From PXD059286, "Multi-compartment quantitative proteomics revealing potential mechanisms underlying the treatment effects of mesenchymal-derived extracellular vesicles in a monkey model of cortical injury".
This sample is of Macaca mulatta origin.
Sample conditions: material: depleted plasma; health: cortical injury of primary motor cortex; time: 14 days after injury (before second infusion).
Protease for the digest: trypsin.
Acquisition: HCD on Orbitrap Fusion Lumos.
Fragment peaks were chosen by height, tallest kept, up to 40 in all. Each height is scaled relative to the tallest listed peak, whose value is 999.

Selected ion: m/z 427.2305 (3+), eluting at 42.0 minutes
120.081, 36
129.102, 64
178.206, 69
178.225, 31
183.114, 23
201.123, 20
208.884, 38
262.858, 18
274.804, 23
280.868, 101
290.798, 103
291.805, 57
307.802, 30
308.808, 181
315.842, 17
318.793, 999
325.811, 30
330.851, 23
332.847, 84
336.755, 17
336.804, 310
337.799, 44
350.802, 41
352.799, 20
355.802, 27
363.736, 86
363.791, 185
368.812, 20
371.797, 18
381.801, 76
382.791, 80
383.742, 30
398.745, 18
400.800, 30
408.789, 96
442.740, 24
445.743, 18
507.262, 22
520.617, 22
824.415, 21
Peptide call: EVVKVSMMQTK
Certainty: 60%
Next best: nothing close
Measured neutral mass: 1278.670 Da
Fragment ions: 129.10: y1-H2O | 201.12: a2 | 507.26: y4 | 824.42: y7